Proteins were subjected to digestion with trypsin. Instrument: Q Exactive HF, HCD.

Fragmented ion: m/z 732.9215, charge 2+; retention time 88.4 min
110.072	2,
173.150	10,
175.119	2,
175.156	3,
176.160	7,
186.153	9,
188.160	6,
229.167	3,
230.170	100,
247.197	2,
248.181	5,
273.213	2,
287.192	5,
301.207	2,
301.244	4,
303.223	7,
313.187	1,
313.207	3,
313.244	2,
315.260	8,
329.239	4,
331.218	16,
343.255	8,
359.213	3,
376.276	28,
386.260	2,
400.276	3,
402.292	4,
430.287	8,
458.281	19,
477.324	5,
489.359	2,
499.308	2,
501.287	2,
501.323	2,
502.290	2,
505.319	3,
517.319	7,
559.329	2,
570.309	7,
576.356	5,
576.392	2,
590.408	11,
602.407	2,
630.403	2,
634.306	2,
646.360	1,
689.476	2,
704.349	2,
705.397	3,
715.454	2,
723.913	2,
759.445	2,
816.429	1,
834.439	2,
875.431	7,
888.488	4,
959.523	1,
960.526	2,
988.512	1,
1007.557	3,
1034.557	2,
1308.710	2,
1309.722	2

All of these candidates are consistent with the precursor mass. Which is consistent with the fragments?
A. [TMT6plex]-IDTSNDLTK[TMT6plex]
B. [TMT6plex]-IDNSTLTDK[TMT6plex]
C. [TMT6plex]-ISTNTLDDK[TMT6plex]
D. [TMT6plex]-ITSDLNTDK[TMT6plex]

Option A: [TMT6plex]-IDTSNDLTK[TMT6plex].

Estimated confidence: 95%
Interpreted peaks:
y1: 376.28
y2: 477.32
y3: 590.41
y7: 1007.56
b1: 343.26
b2: 458.28
b3: 559.33
b4: 646.36
b6: 875.43
b7: 988.51
a1: 315.26
a2: 430.29
a7: 960.53
precursor-H2O(2+): 723.91
tag ion: 230.17
Probably co-isolated: [TMT6plex]-TVSLEEAEK[TMT6plex], charge 2, m/z 732.42; its peaks: y2 505.32, b3 517.32, y3 576.36, b4 630.40, y4 705.40, b5 759.45, y5 834.44, b6 888.49, b7 959.52, y7 1034.56